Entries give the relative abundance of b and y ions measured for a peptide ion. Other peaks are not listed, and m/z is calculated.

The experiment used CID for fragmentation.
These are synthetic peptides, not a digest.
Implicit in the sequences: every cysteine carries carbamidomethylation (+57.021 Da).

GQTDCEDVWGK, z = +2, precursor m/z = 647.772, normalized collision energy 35
186.087 8 b2
204.134 17 y2
287.135 8 b3
302.658 1 y5++
367.179 2 y6++
390.214 69 y3
402.162 4 b4
447.195 1 y7++
489.282 15 y4
504.708 2 y8++
555.232 32 y9++
562.193 7 b5
604.309 15 y5
619.261 11 y10++
691.235 7 b6
733.352 12 y6
806.262 17 b7
893.382 31 y7
905.331 46 b8
1008.409 47 y8
1091.410 50 b9
1109.457 100 y9
1148.431 8 b10

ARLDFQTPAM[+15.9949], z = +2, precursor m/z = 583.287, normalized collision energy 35
166.053 2 y1
228.146 2 b2
237.090 5 y2
334.143 82 y3
341.230 1 b3
416.719 1 b7++
435.191 31 y4
456.257 8 b4
465.246 2 b8++
500.764 3 b9++
563.249 4 y5
603.325 6 b5
710.318 3 y6
731.383 30 b6
825.345 1 y7
832.431 100 b7
929.484 1 b8
938.429 2 y8
1000.521 14 b9

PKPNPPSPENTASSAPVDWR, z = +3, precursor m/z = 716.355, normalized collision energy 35
226.155 7 b2
288.150 1 y4++
316.182 1 b6++
323.208 2 b3
336.677 10 y5++
361.198 60 y2
372.195 2 y6++
408.224 1 b8++
415.711 1 y7++
437.251 6 b4
459.227 2 y8++
472.745 4 b9++
476.225 5 y3
534.303 2 b5
545.270 1 y10++
575.294 5 y4
580.291 12 b11++
602.291 5 y11++
631.356 3 b6
659.325 14 b13++
672.346 98 y5
702.841 7 b14++
738.360 28 b15++
743.383 19 y6
786.886 1 b16++
807.381 2 y15++
815.441 1 b8
830.416 24 y7
836.420 3 b17++
855.908 17 y16++
893.934 100 b18++
917.448 52 y8
944.484 6 b9
961.456 16 y18++
986.974 2 b19++
988.485 18 y9
1025.503 2 y19++
1058.526 2 b10
1089.532 5 y10
1159.574 2 b11
1203.575 2 y11
1230.611 3 b12
1332.618 1 y12
1404.675 1 b14
1429.671 1 y13
1475.713 3 b15
1613.755 1 y15

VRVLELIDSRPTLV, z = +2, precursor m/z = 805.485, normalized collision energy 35
231.170 1 y2
256.177 1 b2
332.218 1 y3
355.245 1 b3
394.219 1 y7++
412.274 1 b7++
429.271 2 y4
468.329 1 b4
507.303 1 y9++
513.303 1 b9++
585.372 1 y5
591.354 11 b10++
597.372 6 b5
628.366 1 y11++
639.880 1 b11++
672.404 98 y6
690.404 2 b12++
710.456 3 b6
746.946 7 b13++
755.951 10 y13++
787.431 10 y7
823.540 4 b7
900.515 2 y8
938.567 100 b8
1013.599 8 y9
1025.599 1 b9
1142.642 3 y10
1181.700 1 b10
1255.726 2 y11
1354.794 3 y12
1379.801 1 b12